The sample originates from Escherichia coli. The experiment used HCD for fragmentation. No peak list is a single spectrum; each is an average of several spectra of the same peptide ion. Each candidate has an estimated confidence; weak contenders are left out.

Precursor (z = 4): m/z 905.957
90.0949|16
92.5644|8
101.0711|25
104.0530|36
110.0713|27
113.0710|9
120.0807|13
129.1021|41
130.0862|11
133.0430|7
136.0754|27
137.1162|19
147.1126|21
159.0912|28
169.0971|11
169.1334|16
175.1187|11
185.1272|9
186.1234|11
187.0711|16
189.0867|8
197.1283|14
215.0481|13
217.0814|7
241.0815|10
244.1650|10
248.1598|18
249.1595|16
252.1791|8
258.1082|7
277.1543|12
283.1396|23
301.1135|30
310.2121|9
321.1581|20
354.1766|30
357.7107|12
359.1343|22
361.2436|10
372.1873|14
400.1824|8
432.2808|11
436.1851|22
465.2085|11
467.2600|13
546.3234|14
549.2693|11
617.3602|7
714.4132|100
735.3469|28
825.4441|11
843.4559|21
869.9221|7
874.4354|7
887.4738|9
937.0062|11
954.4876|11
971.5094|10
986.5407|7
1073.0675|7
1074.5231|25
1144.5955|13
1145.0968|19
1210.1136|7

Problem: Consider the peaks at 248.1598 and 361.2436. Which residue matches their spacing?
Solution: The distance between the peaks is 113.0838, which fits the residue mass of leucine or isoleucine (L/I), 113.0841.

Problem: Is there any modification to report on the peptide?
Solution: Yes, the peptide is modified: deamidation on N2.

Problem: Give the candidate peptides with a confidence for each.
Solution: AN[+0.9840]NVGELEKHKDKPVIVVDGSGMQCQEPANALTK
Confidence: 0.90
Alternative assignments: ANN[+0.9840]VGELEKHKDKPVIVVDGSGMQCQEPANALTK 0.10
The fragments leave the site open.

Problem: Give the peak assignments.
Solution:
101.0711 → immonium Q
104.0530 → immonium M
110.0713 → immonium H
129.1021 → y1-18
130.0862 → y1-17
147.1126 → y1
169.0971 → internal-PA
169.1334 → internal-PV-28
185.1272 → internal-AL
187.0711 → b2
197.1283 → internal-PV
248.1598 → y2
258.1082 → internal-QE
283.1396 → internal-PAN
301.1135 → b3
310.2121 → internal-PVI
354.1766 → internal-PANA
357.7107 → y7(2+)
361.2436 → y3
372.1873 → a4
400.1824 → b4
432.2808 → y4
467.2600 → internal-PANAL
546.3234 → y5
617.3602 → y6
714.4132 → y7
825.4441 → y8-18
843.4559 → y8
887.4738 → b16(2+)
937.0062 → b17(2+)
954.4876 → y9-17
971.5094 → y9
986.5407 → b18(2+)
1074.5231 → y10
1144.5955 → b22(2+)
1145.0968 → b22(2+) iso1
1210.1136 → b23(2+)